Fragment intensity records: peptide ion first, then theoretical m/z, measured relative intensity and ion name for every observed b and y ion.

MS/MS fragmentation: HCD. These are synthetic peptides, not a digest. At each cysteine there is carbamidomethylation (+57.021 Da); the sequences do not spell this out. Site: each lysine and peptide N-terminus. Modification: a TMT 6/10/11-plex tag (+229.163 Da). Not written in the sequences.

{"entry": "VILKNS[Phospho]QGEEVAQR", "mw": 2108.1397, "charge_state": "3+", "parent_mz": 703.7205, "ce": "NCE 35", "productMz": [175.119, 303.178, 329.239, 374.215, 442.323, 456.836, 473.283, 513.857, 555.407, 602.326, 661.386, 731.368, 754.418, 788.390, 818.939, 868.473, 916.448], "rel_int": [100, 11, 66, 17, 40, 34, 28, 40, 19, 26, 12, 8, 8, 21, 10, 7, 19], "ion": ["y1", "y2", "b1", "y3", "b2", "b4++", "y4", "b5++", "b3", "y5", "b7++", "y6", "b9++", "y7", "b10++", "b11++", "y8"]}

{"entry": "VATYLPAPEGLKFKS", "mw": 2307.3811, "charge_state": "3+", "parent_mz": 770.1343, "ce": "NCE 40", "productMz": [329.239, 400.276, 463.308, 484.321, 501.323, 540.863, 569.373, 610.376, 633.895, 664.387, 682.421, 717.940, 766.466, 777.471, 823.008, 850.013, 874.524, 945.561, 955.064, 967.634, 990.582, 1080.718, 1137.740, 1266.782, 1363.835, 1434.872, 1531.925], "rel_int": [65, 54, 14, 8, 78, 3, 29, 21, 2, 100, 59, 9, 36, 74, 5, 2, 4, 11, 1, 9, 2, 2, 7, 2, 15, 3, 8], "ion": ["b1", "b2", "y2", "y4++", "b3", "y5++", "y6++", "y3", "y7++", "b4", "y8++", "y9++", "y10++", "b5", "y11++", "b12++", "b6", "b7", "y13++", "y4", "y14++", "y5", "y6", "y7", "y8", "y9", "y10"]}

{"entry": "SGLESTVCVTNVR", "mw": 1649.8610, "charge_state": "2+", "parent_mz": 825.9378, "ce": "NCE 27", "productMz": [175.119, 616.350, 804.430, 903.498, 1035.525], "rel_int": [50, 100, 100, 50, 50], "ion": ["y1", "b4", "b6", "b7", "y9"]}

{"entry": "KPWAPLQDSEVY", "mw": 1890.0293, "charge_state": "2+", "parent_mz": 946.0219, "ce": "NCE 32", "productMz": [182.081, 281.150, 576.371, 587.428, 640.400, 684.481, 697.913, 741.429, 805.951, 855.485, 870.560, 941.597, 950.447, 1021.484, 1038.650, 1151.734, 1279.793, 1304.616, 1394.820, 1481.852, 1610.894], "rel_int": [3, 4, 19, 54, 24, 2, 69, 37, 100, 26, 14, 42, 6, 2, 1, 9, 4, 3, 4, 2, 3], "ion": ["y1", "y2", "b6++", "b1", "b7++", "b2", "b8++", "b9++", "b10++", "b11++", "b3", "b4", "y8", "y9", "b5", "b6", "b7", "y11", "b8", "b9", "b10"]}

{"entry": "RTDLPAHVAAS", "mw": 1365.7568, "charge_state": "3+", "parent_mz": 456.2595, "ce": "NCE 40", "productMz": [106.050, 177.087, 301.677, 358.219, 406.745, 442.264, 510.793, 602.346, 715.430, 812.483, 883.520], "rel_int": [4, 5, 41, 14, 37, 100, 19, 9, 4, 2, 15], "ion": ["y1", "y2", "b3++", "b4++", "b5++", "b6++", "b7++", "b3", "b4", "b5", "b6"]}

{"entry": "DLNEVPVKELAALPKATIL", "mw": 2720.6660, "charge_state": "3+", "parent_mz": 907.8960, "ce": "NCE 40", "productMz": [345.197, 458.281, 572.324, 677.411, 701.367, 741.932, 774.529, 798.474, 800.435, 833.993, 863.566, 869.511, 871.581, 897.488, 926.053, 961.626, 984.665, 996.556, 1011.161, 1055.703, 1126.740, 1132.703, 1239.824, 1368.866, 1666.978, 1738.015], "rel_int": [51, 18, 26, 24, 100, 54, 4, 37, 67, 51, 7, 48, 75, 6, 26, 20, 14, 8, 3, 8, 9, 2, 4, 2, 3, 2], "ion": ["b1", "b2", "b3", "b8++", "b4", "b9++", "y5", "b10++", "b5", "b11++", "y12++", "b12++", "y6", "b6", "b13++", "y14++", "y7", "b7", "y15++", "y8", "y9", "y17++", "y10", "y11", "b11", "b12"]}